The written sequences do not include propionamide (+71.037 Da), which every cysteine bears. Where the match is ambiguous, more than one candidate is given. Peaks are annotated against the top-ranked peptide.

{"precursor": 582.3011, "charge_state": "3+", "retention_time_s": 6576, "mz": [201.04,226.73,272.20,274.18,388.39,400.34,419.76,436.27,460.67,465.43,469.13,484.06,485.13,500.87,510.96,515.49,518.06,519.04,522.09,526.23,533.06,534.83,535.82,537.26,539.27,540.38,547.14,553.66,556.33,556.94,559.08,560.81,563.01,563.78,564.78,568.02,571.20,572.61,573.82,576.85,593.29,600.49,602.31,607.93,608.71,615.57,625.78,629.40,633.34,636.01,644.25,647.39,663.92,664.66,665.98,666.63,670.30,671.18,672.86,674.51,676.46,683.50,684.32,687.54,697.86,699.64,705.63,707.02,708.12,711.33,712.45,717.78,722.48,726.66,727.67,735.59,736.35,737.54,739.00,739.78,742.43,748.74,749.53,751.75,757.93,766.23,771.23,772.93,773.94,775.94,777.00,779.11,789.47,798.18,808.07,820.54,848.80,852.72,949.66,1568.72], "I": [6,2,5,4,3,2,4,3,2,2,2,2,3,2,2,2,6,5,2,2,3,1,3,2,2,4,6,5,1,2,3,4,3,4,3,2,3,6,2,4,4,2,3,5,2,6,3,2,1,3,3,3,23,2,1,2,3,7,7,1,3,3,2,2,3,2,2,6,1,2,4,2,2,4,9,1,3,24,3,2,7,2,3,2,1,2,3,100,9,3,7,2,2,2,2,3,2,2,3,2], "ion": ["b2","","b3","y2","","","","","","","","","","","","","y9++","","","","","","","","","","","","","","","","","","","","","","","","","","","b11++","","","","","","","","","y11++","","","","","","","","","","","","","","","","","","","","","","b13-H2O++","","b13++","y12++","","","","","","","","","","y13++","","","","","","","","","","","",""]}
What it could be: {"SLAFYEDALGFKEVR": "99%"}
Formula: C81H121N19O24; Calculated monoisotopic mass: 1743.8832 Da; Mass error: -1.0 ppm; Share of listed intensity explained: 42%; Backbone bonds with an ion: 6 of 14; Taxon: Eubacterium maltosivorans; Precursor neutral mass: 1743.881 Da

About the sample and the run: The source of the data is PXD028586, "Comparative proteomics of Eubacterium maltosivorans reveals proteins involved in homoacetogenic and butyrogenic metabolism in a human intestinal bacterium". The sample was taken from Eubacterium maltosivorans. Experimental condition: material: cells; time: late exponential phase. Peptides were generated by digestion with trypsin. Spectra were acquired by CID fragmentation; the instrument was LTQ Orbitrap. Fragment masses are of low resolution, good to about 0.5 m/z.